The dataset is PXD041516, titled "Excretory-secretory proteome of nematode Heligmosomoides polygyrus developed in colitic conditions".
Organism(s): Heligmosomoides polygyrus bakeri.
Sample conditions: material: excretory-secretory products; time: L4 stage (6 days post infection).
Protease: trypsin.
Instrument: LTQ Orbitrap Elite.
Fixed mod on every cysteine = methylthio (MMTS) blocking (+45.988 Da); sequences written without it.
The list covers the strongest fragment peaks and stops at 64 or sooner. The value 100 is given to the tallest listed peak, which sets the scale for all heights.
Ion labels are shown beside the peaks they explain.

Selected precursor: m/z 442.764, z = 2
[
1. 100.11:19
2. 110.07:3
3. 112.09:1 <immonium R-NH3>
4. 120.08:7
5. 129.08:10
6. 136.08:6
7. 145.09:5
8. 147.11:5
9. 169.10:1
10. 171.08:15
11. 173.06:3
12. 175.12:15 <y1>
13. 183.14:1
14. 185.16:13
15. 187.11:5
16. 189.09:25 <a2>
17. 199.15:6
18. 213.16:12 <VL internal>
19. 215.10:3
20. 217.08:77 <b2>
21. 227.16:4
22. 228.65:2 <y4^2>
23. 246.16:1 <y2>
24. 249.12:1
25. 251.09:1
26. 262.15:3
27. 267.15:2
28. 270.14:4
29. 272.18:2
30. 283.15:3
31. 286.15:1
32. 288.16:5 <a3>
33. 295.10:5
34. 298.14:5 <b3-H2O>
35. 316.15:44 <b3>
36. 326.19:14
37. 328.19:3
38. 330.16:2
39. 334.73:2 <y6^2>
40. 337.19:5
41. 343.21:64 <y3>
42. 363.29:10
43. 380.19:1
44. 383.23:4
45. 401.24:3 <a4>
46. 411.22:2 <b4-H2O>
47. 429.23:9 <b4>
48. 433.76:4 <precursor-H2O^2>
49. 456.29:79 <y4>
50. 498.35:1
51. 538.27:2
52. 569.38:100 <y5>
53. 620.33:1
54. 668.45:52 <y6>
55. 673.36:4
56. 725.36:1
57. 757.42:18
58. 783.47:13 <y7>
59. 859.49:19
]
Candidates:
  TDVLLPAR, 99%
Elemental formula: C39H69N11O12
Theoretical neutral mass: 883.5127 Da
Matched intensity: 71%
Residues whose order the peaks leave open: none